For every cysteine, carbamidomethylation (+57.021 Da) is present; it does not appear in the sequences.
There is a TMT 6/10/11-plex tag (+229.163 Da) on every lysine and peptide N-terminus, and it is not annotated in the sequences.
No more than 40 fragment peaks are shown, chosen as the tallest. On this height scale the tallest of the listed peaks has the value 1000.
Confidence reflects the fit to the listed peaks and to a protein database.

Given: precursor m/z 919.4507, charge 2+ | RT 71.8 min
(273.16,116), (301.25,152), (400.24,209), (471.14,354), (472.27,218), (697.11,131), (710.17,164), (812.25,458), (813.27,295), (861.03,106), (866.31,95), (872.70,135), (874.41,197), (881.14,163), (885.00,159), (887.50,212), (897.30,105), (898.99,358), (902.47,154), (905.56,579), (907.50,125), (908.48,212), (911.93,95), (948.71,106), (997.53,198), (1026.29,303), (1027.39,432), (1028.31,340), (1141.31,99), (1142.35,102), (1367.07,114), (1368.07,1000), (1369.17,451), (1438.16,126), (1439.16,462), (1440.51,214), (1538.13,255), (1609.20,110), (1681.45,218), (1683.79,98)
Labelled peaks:
ion	m/z
y8	897.30
y9 +E	1026.29
y10 +D	1141.31
b1 +A	301.25
b2 +V	400.24
b3 +A	471.14
b5 +PE	697.11
b6 +D	812.25
a1	273.16
b6 iso1	813.27
Best match: AVAPEDESCAYALGR
Confidence in the match: confident
Elemental formula: C75[13C]4H125N20[15N]O27S
Calculated mass: 1836.8879 Da
Protein: Voltage-dependent L-type calcium channel subunit alpha-1C (Cacna1c, Q01815)
Residues: 2108-2122
Order taken from the database: P4-E5, S8-R15

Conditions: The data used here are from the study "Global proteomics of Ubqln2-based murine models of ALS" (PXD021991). Organisms in this study: Homo sapiens and Mus musculus. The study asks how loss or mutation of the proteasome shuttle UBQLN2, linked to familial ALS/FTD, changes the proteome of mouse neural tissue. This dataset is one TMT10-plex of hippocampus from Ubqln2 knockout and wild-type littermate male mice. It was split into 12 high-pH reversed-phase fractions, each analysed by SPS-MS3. Sample details: material: hippocampus; tmt channels: Ubqln2 knockout and wild type littermates mixed; method: TMT10-plex SPS-MS3, Orbitrap Fusion; fraction: 7. The proteins were cleaved with trypsin. Precursors were fragmented using CID. Low-resolution MS/MS; allow 0.5 m/z on fragment masses.